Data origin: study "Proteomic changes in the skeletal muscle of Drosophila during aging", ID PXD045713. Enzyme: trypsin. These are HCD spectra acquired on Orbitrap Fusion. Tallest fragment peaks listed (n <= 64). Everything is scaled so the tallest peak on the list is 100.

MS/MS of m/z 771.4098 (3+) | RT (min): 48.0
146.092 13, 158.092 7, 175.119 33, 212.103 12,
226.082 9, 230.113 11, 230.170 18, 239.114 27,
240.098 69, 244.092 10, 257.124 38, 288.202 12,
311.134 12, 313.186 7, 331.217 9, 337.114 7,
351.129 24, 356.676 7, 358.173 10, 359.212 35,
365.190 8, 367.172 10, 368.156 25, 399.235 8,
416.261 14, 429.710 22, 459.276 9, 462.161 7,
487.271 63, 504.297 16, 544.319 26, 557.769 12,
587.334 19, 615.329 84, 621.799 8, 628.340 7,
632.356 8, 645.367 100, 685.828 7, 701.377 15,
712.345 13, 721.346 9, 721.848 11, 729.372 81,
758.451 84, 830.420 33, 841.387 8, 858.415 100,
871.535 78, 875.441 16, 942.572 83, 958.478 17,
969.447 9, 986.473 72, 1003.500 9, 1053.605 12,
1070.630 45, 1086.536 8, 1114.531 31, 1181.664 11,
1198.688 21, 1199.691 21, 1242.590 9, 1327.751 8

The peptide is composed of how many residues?
Number of residues: 17.

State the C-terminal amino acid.
Arginine, R.

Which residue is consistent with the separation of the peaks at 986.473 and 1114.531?
gap=128.058; residue=glutamine (Q); residue mass=128.059

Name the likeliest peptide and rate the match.
[TMT6plex]-EQQNEQQQQALITQQLR (high)

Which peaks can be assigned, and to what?
y1-NH3 158.092
y1 175.119
TQ-H2O internal 212.103
NE-H2O internal 226.082
TQ internal 230.113
intact tag 230.170
NE internal 244.092
QQ internal 257.124
y2 288.202
QAL internal 313.186
a1 331.217
TQQ internal 358.173
b1 359.212
y3-NH3 399.235
y3 416.261
a2 459.276
b2 487.271
y4 544.319
a3 587.334
b3 615.329
y5-NH3 628.340
y5 645.367
a4 701.377
b4-NH3 712.345
b4 729.372
y6 758.451
a5 830.420
b5-NH3 841.387
b5 858.415
y7 871.535
y8 942.572
a6 958.478
b6-NH3 969.447
b6 986.473
y9-NH3 1053.605
y9 1070.630
a7 1086.536
b7 1114.531
y10-NH3 1181.664
y10 1198.688
y10 iso1 1199.691
b8 1242.590

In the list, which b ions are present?
b1, b2, b3, b4, b5, b6, b7 and b8.

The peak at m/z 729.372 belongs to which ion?
The m/z 729.372 peak is b4, meaning the first 4 residues (EQQN), charge 1+.

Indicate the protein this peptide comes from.
Cuticular protein 47Ee (Cpr47Ee, A1Z8H6), residues 328 to 344.